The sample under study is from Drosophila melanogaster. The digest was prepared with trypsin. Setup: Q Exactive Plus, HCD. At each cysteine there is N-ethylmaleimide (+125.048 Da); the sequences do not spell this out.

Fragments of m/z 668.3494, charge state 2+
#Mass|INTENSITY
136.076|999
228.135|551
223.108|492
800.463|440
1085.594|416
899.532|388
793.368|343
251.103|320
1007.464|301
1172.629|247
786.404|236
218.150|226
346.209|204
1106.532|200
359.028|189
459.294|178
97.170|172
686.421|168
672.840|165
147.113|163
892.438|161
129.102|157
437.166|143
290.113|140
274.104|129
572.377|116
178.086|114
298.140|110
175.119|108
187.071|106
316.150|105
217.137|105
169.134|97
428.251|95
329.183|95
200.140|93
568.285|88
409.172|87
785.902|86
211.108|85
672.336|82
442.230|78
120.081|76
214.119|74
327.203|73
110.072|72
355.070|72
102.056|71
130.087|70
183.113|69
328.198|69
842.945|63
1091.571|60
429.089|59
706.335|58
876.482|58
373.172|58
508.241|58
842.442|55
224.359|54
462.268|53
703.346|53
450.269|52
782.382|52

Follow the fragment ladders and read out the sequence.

The neutral mass of the precursor (m/z 668.3494, 2+) is 1334.684 Da.

The y series goes from the C-terminus, and its starting value is water plus a proton (19.018):
y1 147.113: +128.095 = K
y2 218.150: +71.037 = A
y3 346.209: +128.059 = Q
y4 459.294: +113.085 = L/I
y5 572.377: +113.083 = L/I
y6 686.421: +114.044 = N
y7 800.463: +114.042 = N
y8 899.532: +99.069 = V
y? 1085.594: +186.062 = possibly W, or A + D, or E + G (order not shown)
y? 1172.629: +87.035 = S
Going from the last y ion to the whole peptide (MH+): 163.06 = Y

For the b series, read from the N-terminus and start from a proton (1.007):
b2 251.103: +250.096 = possibly S + Y (order not shown)
b? 437.166: +186.063 = possibly W, or A + D, or E + G (order not shown)

Partial sequence: YS[186.063 Da]VNNLLQAK. Any L could be I.

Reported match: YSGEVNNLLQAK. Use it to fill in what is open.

GE weighs 186.064, for the gap of 186.063.
Whole peptide: calculated 1334.683 Da, measured 1334.684.

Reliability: secure, 99%
Fragment assignments: 147.113 y1+; 218.150 y2+; 346.209 y3+; 459.294 y4+; 572.377 y5+; 686.421 y6+; 800.463 y7+; 899.532 y8+; 450.269 y8++; 1085.594 y10+; 1172.629 y11+; 251.103 b2+; 437.166 b4+; 129.102 y1-H2O+; 130.087 y1-NH3+; 200.140 y2-H2O+; 328.198 y3-H2O+; 329.183 y3-NH3+; 290.113 b3-H2O+; 223.108 a2+; 409.172 a4+; 187.071 GE internal; 214.119 VN internal; 274.104 SGE internal; 373.172 SGEV internal; 102.056 imm. E; 136.076 imm. Y
Probable co-eluting peptide: LNVDVSEDISSR (2+), giving 175.119 y1+; 228.135 b2+; 327.203 b3+; 442.230 b4+; 462.268 y4+; 706.335 y6+; 793.368 y7+; 892.438 y8+; 1007.464 y9+; 1106.532 y10+